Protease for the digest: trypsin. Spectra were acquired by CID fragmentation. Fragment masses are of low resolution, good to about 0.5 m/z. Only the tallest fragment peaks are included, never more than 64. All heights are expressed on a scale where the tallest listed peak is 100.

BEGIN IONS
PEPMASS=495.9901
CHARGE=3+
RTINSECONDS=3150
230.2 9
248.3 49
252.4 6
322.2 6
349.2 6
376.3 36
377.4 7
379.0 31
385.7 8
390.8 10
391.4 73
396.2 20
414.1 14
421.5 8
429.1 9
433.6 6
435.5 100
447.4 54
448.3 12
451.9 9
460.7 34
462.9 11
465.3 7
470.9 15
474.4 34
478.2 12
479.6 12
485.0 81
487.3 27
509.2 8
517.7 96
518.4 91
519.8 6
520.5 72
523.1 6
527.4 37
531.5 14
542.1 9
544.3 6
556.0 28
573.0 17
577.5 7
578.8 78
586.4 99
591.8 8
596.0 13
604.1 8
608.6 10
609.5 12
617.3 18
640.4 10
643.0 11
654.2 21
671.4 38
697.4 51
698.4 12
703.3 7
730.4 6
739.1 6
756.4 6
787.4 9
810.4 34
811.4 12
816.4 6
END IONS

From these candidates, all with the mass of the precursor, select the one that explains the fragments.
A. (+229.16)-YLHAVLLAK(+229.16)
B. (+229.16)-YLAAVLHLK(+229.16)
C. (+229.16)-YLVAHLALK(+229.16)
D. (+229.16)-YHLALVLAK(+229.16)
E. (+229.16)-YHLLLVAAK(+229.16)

Final answer: E, (+229.16)-YHLLLVAAK(+229.16).

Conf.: 99%
What each peak is: 322.2 (b3(2+)) | 376.3 (y1) | 377.4 (y1 13C) | 379.0 (b4(2+)) | 435.5 (b5(2+)) | 447.4 (y2) | 448.3 (y2 13C) | 485.0 (b6(2+)) | 518.4 (y3) | 520.5 (b7(2+)) | 556.0 (b8(2+)) | 730.4 (y5) | 756.4 (b4)